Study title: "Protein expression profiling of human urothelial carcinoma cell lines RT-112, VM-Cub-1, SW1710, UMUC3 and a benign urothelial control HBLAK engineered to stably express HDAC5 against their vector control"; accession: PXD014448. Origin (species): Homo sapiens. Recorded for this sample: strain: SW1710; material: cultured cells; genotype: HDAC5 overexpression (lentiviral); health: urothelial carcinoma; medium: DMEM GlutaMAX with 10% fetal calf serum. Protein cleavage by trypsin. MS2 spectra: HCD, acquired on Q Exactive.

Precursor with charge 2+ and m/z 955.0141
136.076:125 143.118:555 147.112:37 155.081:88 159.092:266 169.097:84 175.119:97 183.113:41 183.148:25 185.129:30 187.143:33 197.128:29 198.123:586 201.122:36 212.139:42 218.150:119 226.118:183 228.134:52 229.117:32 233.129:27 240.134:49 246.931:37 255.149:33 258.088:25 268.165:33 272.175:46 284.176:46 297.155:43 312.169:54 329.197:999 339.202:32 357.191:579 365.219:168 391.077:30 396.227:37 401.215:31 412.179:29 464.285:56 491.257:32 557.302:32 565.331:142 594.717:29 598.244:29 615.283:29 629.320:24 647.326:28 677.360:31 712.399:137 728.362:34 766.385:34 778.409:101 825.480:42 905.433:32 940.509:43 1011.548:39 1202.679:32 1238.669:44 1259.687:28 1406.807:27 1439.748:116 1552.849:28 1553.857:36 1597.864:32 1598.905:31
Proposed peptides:
* [Carbamidomethyl]-LWISNGGLADIFTVFAK (likely)
Precursor neutral mass: 1908.014 Da
Peak identities:
147.112  y1
218.150  y2
365.219  y3
464.285  y4
565.331  y5
712.399  y6
825.480  y7
940.509  y8
1011.548  y9
1238.669  y12
1439.748  y14
1552.849  y15
357.191  b2
557.302  b4
728.362  b6
201.122  y2-NH3
143.118  a1
329.197  a2
185.129  int LA
228.134  int GGL
229.117  int DI
159.092  immonium W
1553.857  y15+i